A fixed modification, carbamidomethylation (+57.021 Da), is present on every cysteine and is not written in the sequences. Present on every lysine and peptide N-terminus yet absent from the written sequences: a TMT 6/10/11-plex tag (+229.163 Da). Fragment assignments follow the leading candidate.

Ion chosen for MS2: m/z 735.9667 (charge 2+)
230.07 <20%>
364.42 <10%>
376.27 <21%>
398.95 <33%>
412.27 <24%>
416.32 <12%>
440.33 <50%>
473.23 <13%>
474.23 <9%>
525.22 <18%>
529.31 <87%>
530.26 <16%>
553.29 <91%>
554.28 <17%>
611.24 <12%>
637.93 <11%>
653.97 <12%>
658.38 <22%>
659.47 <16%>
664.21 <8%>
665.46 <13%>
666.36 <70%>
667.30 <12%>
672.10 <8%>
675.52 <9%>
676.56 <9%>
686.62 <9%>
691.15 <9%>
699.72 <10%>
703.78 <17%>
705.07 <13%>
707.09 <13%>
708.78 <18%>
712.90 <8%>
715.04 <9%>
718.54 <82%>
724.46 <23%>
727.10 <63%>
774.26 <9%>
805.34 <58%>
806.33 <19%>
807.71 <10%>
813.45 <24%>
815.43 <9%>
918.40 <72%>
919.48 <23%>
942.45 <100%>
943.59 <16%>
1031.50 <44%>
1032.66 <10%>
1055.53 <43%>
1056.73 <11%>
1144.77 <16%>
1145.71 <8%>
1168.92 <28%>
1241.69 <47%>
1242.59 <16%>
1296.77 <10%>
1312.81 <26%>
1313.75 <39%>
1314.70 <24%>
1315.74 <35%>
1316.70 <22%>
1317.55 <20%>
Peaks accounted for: b6 (942.45), b3 (553.29), y4 (529.31), y7 (918.40), b4 (666.36), precursor-H2O^2 (727.10), y6 (805.34), b2 (440.33), y8 (1031.50), b7 (1055.53), b5 (813.45), a2 (412.27), y7+i (919.48), y5 (658.38), y6+i (806.33), a3 (525.22), b3+i (554.28), b6+i (943.59), y4+i (530.26), b4+i (667.30), y8+i (1032.66), b9 (1296.77)
Interpretation: PLLIFEILQR - firm
Modifications: only the fixed ones
Elemental formula: C68[13C]4H120N15[15N]O16
Calculated monoisotopic mass: 1469.9173 Da
Precursor mass error: +1.1 ppm
Share of listed intensity explained: 54%
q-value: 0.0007
Protein match: RNA polymerase II-associated protein 3 (RPAP3, Q9H6T3)
Position in protein: 608-617
Precursor neutral mass: 1469.919 Da
Order not fixed by the main ion series: P1-L2, L8-Q9

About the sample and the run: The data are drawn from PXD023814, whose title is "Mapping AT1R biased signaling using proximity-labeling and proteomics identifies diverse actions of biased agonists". Species of origin: Homo sapiens. The sample: material: cells (streptavidin-enriched proximity-labeled proteins); genotype: doxycycline-inducible AT1R-APEX overexpression; extract: biotin-streptavidin enrichment; method: TMT multiplexed labeling, Orbitrap. Cleaved with trypsin. The data were collected using CID fragmentation. Fragment masses are of low resolution, good to about 0.5 m/z.